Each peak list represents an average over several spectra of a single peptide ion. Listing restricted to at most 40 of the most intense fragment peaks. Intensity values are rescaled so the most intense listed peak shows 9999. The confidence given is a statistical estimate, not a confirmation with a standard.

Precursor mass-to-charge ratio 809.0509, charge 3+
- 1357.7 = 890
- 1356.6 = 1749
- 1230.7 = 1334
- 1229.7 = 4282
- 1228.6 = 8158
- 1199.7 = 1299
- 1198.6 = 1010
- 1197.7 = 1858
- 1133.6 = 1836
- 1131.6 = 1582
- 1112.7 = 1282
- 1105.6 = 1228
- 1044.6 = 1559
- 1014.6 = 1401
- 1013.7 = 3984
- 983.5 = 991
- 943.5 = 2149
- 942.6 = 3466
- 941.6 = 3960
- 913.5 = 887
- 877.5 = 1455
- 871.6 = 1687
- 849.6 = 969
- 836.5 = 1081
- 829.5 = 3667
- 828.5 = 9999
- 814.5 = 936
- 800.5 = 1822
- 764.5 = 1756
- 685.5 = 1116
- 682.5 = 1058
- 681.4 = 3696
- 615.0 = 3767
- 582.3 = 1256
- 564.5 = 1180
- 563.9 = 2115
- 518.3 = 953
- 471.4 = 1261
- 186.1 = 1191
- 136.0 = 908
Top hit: RM(+15.99)YDVFIQGAPSTEEYEFVK
Posterior probability: 0.99
Other possibilities: -
Chemical formula: C110H161N25O35S
Calculated monoisotopic mass: 2424.1308 Da
Matched intensity: 67%
Backbone bonds with an ion: 12 of 19
Residues whose order the peaks leave open: R1-D4, Y16-K20
Peak identities: 136.0 [imm. Y], 471.4 [b7++], 563.9 [b9++], 582.3 [b4], 615.0 [y10++], 681.4 [b5], 682.5 [b5 13C], 685.5 [y5], 814.5 [y6], 828.5 [b6], 829.5 [b6 13C], 913.5 [a7 or y16-H2O++], 941.6 [b7], 943.5 [y7], 1044.6 [y8], 1131.6 [y9], 1197.7 [b10], 1198.6 [b10 13C], 1228.6 [y10], 1229.7 [y10 13C], 1356.6 [y12], 1357.7 [y12 13C]

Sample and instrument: Taxon: Zea mays. Acquired with HCD fragmentation. MS2 resolution: low (0.5 m/z tolerance).